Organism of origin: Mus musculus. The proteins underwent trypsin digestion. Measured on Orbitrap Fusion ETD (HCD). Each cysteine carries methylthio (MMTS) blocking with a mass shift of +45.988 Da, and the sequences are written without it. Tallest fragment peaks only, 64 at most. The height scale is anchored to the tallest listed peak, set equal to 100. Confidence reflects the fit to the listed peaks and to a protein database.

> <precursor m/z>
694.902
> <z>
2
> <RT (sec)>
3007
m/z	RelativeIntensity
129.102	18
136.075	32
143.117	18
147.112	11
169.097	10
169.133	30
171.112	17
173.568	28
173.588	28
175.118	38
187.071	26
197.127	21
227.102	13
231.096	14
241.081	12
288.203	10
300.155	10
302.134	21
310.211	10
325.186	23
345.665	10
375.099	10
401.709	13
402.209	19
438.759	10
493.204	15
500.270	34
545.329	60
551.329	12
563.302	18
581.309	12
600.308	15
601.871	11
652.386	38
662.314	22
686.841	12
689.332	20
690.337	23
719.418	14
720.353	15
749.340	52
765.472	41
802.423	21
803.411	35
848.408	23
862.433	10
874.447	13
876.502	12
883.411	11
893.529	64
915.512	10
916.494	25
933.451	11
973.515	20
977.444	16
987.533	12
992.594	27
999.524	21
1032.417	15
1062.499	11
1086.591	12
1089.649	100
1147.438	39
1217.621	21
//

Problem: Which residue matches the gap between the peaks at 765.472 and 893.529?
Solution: Difference 128.057, in line with glutamine (Q) (residue mass 128.059).

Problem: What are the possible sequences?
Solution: {"GELPVQINHILR": "99%"}

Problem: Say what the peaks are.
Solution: y1 175.12; y2 288.20; y5 652.39; y6 765.47; y7 893.53; y8 992.59; y9 1089.65; y9²⁺ 545.33; y10²⁺ 601.87; b2 187.07; b3 300.16; y7-NH3 876.50; y7-NH3²⁺ 438.76; internal LPV 310.21; internal PVQ 325.19